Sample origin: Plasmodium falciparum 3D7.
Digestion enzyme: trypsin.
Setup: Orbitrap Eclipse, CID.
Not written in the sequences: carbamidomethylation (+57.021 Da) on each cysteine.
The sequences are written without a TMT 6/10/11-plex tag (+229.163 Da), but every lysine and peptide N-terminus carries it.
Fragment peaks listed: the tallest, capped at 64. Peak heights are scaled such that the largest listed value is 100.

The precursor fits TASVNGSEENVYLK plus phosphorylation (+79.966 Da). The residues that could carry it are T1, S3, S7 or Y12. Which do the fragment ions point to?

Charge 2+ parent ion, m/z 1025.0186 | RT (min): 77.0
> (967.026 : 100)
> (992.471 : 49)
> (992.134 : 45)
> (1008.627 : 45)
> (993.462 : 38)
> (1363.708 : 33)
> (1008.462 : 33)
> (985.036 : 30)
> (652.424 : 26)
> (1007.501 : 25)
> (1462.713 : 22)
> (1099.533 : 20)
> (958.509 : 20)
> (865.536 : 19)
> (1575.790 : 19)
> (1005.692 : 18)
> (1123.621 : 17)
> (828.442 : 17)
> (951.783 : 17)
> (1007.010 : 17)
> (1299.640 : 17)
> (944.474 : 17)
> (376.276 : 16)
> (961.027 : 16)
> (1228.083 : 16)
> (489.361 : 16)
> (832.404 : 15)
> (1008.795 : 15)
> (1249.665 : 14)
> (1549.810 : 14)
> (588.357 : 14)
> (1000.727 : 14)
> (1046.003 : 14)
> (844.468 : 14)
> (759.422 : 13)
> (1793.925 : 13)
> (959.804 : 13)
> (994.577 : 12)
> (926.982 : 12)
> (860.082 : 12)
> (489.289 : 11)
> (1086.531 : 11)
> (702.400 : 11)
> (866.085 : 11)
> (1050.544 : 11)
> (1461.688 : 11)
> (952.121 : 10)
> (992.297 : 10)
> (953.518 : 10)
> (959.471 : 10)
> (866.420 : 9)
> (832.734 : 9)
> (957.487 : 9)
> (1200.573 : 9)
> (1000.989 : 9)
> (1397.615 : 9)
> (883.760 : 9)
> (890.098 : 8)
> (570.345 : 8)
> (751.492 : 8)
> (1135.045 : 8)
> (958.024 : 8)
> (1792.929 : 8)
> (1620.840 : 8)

The site turns out to be S7: TASVNGS[+79.9663]EENVYLK. With the modification on S7 there is a fit to b3+ at 489.289, b4+ at 588.357 and b6+ at 759.422; with it on S3 there is not. y3+ at 652.424, y5+ at 865.536 and y7+ at 1123.621: consistent with S7, not with Y12. There is a fit between b3+ at 489.289, b4+ at 588.357 and b6+ at 759.422 and S7, and none between b3+ at 489.289, b4+ at 588.357 and b6+ at 759.422 and T1.

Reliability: secure
Interpreted peaks: 376.28 is y1+, 489.29 is b3+, 489.36 is y2+, 570.35 is b4-H2O+, 588.36 is b4+, 652.42 is y3+, 702.40 is b5+, 751.49 is y4+, 759.42 is b6+, 828.44 is b7-H3PO4+, 865.54 is y5+, 957.49 is b8-H3PO4+, 994.58 is y6+, 1086.53 is b9-H3PO4+, 1123.62 is y7+, 1200.57 is b10-H3PO4+, 1249.67 is y9-H3PO4+, 1299.64 is b11-H3PO4+, 1363.71 is y10-H3PO4+, 1397.62 is b11+, 1461.69 is y10+, 1462.71 is b12-H3PO4+, 1549.81 is y12-H3PO4+, 1575.79 is b13-H3PO4+, 1620.84 is y13-H3PO4+